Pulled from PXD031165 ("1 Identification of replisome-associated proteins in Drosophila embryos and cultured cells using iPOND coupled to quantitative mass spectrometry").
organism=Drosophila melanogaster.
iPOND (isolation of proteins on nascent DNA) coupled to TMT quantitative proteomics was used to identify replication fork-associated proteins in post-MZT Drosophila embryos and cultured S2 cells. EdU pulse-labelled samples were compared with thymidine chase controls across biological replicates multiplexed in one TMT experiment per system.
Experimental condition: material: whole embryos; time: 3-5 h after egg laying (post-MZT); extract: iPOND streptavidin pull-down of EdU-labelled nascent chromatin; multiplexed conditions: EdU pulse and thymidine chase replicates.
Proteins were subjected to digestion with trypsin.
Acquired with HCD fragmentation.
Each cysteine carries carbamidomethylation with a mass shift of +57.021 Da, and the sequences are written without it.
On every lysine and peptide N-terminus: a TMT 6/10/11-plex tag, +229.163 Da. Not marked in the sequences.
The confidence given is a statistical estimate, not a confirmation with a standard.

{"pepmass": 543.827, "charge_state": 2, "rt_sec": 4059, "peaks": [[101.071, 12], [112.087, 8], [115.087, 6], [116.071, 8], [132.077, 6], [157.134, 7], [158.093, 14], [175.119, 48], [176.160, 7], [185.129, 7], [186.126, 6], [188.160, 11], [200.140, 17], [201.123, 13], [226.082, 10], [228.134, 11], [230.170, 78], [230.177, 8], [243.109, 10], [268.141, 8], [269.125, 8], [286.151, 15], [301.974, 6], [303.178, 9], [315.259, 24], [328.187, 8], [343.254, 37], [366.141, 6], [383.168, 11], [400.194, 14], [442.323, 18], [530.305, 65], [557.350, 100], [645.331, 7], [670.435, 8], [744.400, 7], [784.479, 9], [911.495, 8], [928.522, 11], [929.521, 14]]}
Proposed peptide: LVDINQR
Confidence in the match: 99%
Other contenders: nothing close
Modifications: only the fixed ones
Elemental formula: C44[13C]4H84N13[15N]O14
Calculated mass: 1085.6396 Da
Explained intensity: 76%
Backbone bonds with an ion: 6 of 6
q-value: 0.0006
Protein's organism: Drosophila melanogaster
Measured neutral mass: 1085.639 Da
Order not shown by the fragments: none
Peak annotations:
| m/z | ion |
|---|---|
| 101.071 | imm Q |
| 112.087 | imm R-NH3 |
| 158.093 | y1-NH3 |
| 175.119 | y1 |
| 200.140 | int IN-CO |
| 228.134 | int IN |
| 230.170 | whole tag |
| 243.109 | int NQ |
| 286.151 | y2-NH3 |
| 303.178 | y2 |
| 315.259 | a1 |
| 328.187 | int VDI |
| 343.254 | b1 |
| 400.194 | y3-NH3 |
| 442.323 | b2 |
| 530.305 | y4 |
| 557.350 | b3 |
| 645.331 | y5 |
| 670.435 | b4 |
| 744.400 | y6 |
| 784.479 | b5 |